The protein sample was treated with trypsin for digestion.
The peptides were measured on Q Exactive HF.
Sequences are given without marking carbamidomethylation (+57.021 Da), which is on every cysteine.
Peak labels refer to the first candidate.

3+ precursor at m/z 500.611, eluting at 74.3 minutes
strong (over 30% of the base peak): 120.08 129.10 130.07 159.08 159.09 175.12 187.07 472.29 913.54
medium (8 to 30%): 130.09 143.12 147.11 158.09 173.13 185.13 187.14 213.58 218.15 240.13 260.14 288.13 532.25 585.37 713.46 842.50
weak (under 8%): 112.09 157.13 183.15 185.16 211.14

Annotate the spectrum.
ion	m/z
y1	175.12
y4	472.29
y5	585.37
y6	713.46
y7	842.50
y8	913.54
b2	187.07
y1-NH3	158.09
a2	159.08
internal AI-CO	157.13
internal LP-CO	183.15
internal AI	185.13
internal LP	211.14
internal TW-CO	260.14
internal TW	288.13
immonium R-NH3	112.09
immonium W	159.09

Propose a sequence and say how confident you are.
DAITWAEKLPSIR
How sure: 99%

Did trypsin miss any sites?
Count: 1. Location: after K8.

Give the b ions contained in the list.
b2.

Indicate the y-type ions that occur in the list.
y1, y4, y5, y6, y7 and y8.

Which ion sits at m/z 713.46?
At m/z 713.46 the ion is y6, which denotes the last 6 residues (KLPSIR), charge 1+.